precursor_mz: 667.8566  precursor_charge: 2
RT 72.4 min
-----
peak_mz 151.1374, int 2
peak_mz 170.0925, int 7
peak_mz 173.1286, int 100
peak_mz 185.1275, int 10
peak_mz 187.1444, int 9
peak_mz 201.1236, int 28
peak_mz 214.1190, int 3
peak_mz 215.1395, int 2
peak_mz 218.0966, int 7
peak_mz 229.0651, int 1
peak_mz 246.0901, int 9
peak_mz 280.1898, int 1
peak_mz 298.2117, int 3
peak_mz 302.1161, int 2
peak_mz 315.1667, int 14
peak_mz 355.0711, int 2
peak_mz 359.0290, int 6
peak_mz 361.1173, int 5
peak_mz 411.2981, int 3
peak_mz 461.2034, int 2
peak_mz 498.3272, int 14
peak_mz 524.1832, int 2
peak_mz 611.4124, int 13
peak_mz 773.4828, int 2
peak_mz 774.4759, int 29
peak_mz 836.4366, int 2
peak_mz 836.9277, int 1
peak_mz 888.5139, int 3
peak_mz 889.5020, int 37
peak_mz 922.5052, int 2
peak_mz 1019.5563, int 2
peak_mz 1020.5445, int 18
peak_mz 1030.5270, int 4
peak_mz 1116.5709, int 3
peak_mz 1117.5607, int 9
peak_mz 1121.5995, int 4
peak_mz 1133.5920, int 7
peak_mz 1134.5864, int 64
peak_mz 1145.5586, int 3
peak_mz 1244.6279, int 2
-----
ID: TVNMDYLSLLR[+10.0083] [confident, 99%]
Modified residues: a heavy SILAC label on R11; Formula: C52[13C]6H97N11[15N]4O18S; Calculated mass: 1333.6939 Da; Precursor error: +3.5 ppm; Bonds covered: 9 of 10; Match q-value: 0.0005; Source protein: Replication factor C subunit 1 (RFC1, P35251); Location: 993-1003; Residues the ladder does not order: T1-V2
Peaks accounted for:
-----
peak_mz 151.1374, int 2, label ?
peak_mz 170.0925, int 7, label ?
peak_mz 173.1286, int 100, label a2
peak_mz 185.1275, int 10, label y1
peak_mz 187.1444, int 9, label ?
peak_mz 201.1236, int 28, label b2
peak_mz 214.1190, int 3, label int. VN
peak_mz 215.1395, int 2, label ?
peak_mz 218.0966, int 7, label int. NM-CO
peak_mz 229.0651, int 1, label ?
peak_mz 246.0901, int 9, label int. NM
peak_mz 280.1898, int 1, label ?
peak_mz 298.2117, int 3, label y2
peak_mz 302.1161, int 2, label ?
peak_mz 315.1667, int 14, label b3
peak_mz 355.0711, int 2, label ?
peak_mz 359.0290, int 6, label ?
peak_mz 361.1173, int 5, label int. NMD
peak_mz 411.2981, int 3, label y3
peak_mz 461.2034, int 2, label ?
peak_mz 498.3272, int 14, label y4
peak_mz 524.1832, int 2, label int. NMDY
peak_mz 611.4124, int 13, label y5
peak_mz 773.4828, int 2, label ?
peak_mz 774.4759, int 29, label y6
peak_mz 836.4366, int 2, label ?
peak_mz 836.9277, int 1, label ?
peak_mz 888.5139, int 3, label ?
peak_mz 889.5020, int 37, label y7
peak_mz 922.5052, int 2, label ?
peak_mz 1019.5563, int 2, label ?
peak_mz 1020.5445, int 18, label y8
peak_mz 1030.5270, int 4, label ?
peak_mz 1116.5709, int 3, label y9-H2O
peak_mz 1117.5607, int 9, label y9-NH3
peak_mz 1121.5995, int 4, label ?
peak_mz 1133.5920, int 7, label ?
peak_mz 1134.5864, int 64, label y9
peak_mz 1145.5586, int 3, label ?
peak_mz 1244.6279, int 2, label ?
-----

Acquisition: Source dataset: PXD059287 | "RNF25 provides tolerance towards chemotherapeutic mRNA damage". Source organism: Homo sapiens. The sample: strain: HAP1; material: cells; dose: 5 µM; time: 4 hours; extract: diGly (ubiquitin remnant) peptide enrichment. The peptides come from proteins digested with trypsin. MS/MS on Q Exactive Plus, fragmentation by HCD.